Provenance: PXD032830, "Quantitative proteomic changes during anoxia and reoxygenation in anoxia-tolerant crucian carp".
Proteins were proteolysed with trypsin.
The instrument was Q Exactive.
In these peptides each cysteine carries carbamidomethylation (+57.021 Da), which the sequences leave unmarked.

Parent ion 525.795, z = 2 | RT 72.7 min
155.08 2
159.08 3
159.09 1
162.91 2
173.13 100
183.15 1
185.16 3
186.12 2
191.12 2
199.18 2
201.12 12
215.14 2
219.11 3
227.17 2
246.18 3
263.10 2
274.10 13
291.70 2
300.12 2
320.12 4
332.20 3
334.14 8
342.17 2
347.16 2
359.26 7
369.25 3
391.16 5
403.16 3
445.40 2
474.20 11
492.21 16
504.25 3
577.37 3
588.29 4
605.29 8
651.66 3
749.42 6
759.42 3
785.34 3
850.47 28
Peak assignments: 246.18 y2 +VK; 359.26 y3 +L; 577.37 y5 +FA; 749.42 y7 +GD; 850.47 y8 +T; 201.12 b2 +SI; 173.13 a2; 159.08 internal TG; 191.12 internal FA-CO; 215.14 internal IT; 219.11 internal FA; 263.10 internal DF; 274.10 internal TGD; 320.12 internal GDF; 332.20 internal FAL; 334.14 internal DFA; 391.16 internal GDFA
Candidate peptides: {"SITGDFALVK": 0.99}
Theoretical neutral mass: 1049.5757 Da; Matched intensity: 72%; Precursor neutral mass: 1049.575 Da; Residues the ladder does not order: S1-I2, G4-D5, F6-A7, V9-K10